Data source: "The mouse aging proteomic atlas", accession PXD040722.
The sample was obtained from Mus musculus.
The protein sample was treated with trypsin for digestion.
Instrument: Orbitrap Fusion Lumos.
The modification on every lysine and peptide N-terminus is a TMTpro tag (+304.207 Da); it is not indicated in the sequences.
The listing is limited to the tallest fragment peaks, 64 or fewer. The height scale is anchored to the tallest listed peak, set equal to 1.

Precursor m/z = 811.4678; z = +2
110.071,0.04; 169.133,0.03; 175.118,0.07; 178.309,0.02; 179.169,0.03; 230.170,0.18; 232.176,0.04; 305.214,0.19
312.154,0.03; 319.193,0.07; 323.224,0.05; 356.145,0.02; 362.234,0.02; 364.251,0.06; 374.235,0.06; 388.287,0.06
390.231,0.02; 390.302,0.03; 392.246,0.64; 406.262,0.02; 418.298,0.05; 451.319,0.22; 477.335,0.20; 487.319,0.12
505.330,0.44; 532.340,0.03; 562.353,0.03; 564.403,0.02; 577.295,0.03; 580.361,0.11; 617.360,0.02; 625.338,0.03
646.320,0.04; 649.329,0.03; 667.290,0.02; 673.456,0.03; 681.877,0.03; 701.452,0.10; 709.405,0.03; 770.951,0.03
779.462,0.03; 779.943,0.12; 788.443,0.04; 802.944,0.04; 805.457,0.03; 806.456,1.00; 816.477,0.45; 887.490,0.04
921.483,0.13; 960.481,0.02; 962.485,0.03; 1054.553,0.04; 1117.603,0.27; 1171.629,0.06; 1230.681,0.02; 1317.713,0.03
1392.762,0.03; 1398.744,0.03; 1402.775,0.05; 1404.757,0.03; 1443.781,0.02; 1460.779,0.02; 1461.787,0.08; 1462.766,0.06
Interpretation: SIPVDPEEK [very strong]
Formula: C60[13C]14H122N12[15N]4O23 | Theoretical neutral mass: 1620.9220 Da | Explained intensity: 70% | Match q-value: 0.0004 | Protein match: Chromodomain-helicase-DNA-binding protein 2 (Chd2, E9PZM4) | Protein positions: 1235-1243 | Measured neutral mass: 1620.921 Da | Stretches of unproven order: P3-V4
Annotation: 305.214 (cleaved tag); 312.154 (int PVD); 356.145 (int PEE); 364.251 (a1); 392.246 (b1); 451.319 (y1); 477.335 (a2); 487.319 (b2-H2O); 505.330 (b2); 562.353 (y2-H2O); 580.361 (y2); 667.290 (int PVDPEE); 673.456 (a4); 701.452 (b4); 709.405 (y3); 788.443 (y4-H2O); 806.456 (y4); 816.477 (b5); 921.483 (y5); 1117.603 (y7); 1230.681 (y8)